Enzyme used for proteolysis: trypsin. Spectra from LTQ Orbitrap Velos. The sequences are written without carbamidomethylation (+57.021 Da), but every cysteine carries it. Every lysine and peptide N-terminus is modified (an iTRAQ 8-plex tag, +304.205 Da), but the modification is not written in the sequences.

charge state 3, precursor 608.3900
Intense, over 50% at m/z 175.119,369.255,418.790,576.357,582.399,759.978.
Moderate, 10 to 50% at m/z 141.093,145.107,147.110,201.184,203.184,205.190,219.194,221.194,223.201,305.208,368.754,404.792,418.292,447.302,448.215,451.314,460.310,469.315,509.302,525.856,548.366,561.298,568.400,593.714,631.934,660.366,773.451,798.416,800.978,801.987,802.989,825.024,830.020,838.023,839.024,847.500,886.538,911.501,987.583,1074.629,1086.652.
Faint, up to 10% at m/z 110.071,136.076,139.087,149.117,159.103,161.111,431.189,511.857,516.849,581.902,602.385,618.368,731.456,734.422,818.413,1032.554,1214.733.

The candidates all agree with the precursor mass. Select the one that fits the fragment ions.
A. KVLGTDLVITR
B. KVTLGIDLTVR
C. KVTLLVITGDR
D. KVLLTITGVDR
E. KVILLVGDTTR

C; KVTLLVITGDR. Count of matched b and y ions: 6 for A, 10 for B, 15 for C, 8 for D and 6 for E.

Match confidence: very high
Peak identities: 175.119 [y1] | 369.255 [b1++] | 418.790 [b2++] | 431.189 [y4-NH3] | 448.215 [y4] | 460.310 [b3-H2O++] | 469.315 [b3++] | 516.849 [b4-H2O++] | 525.856 [b4++] | 561.298 [y5] | 582.399 [b5++] | 602.385 [precursor-H2O+++] | 631.934 [b6++] | 660.366 [y6] | 773.451 [y7] | 825.024 [b10++] | 886.538 [y8] | 987.583 [y9] | 1086.652 [y10]